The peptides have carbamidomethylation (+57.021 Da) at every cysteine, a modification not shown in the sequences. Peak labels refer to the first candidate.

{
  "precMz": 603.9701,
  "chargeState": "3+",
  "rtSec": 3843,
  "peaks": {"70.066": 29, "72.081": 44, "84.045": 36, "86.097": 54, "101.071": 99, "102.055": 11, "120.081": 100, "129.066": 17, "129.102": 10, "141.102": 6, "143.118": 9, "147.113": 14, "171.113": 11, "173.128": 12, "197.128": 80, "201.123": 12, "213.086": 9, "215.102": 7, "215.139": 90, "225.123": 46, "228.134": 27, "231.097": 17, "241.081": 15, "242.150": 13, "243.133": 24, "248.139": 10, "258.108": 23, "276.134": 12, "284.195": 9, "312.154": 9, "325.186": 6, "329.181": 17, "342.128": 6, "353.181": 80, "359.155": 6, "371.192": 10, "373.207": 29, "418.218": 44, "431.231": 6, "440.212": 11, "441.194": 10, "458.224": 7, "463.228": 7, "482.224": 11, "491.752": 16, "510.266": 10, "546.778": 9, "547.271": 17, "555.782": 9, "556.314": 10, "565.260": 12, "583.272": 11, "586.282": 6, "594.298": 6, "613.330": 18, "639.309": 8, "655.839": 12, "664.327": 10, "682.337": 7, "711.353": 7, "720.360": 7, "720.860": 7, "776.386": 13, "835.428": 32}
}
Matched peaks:
imm P	70.07
imm V	72.08
imm E-H2O	84.05
imm L/I	86.10
imm Q	101.07
a1	102.06
imm F	120.08
y1-H2O	129.10
y1	147.11
internal TV-CO	173.13
internal PV	197.13
internal TV	201.12
internal ET-H2O	213.09
a2	215.14
b2-H2O	225.12
internal VQ	228.13
internal ET	231.10
internal LQ	242.15
b2	243.13
internal QF-CO	248.14
internal QE	258.11
internal QF	276.13
internal TVQ	329.18
b3-H2O	353.18
internal QET	359.16
b3	371.19
y3	373.21
y7++	418.22
internal QETV	458.22
internal PVEH	463.23
b4-H2O	482.22
y8++	491.75
y4	510.27
y9-H2O++	546.78
y9-NH3++	547.27
y9++	555.78
b5-H2O	583.27
y5	639.31
y11++	655.84
b6-H2O	682.34
y12-H2O++	711.35
y12++	720.36
y12++ M+1	720.86
y7	835.43
What it could be:
  ELQETVQFPVEHPEK (0.99)
Mods: none
Theoretical neutral mass: 1808.8945 Da
Bond coverage: 10 of 14
Protein match: Transitional endoplasmic reticulum ATPase (CNAG_04851, J9VXL1)
Taxon: Cryptococcus neoformans
Observed mass: 1808.888 Da
Stretches of unproven order: E1-L2, T5-V6, P9-V10, P13-E14

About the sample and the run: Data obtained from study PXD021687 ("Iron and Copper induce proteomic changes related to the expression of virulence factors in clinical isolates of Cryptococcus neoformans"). Material from Cryptococcus neoformans VNI was analysed. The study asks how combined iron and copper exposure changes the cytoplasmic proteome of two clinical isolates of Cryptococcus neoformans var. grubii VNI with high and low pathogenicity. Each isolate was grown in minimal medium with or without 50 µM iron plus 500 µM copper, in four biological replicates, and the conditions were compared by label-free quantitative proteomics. Recorded for this sample: strain: clinical isolate 2807 (VNI); material: cytoplasmic protein extract of yeast cells; medium: minimal medium. Protease: trypsin. The instrument was Q Exactive HF.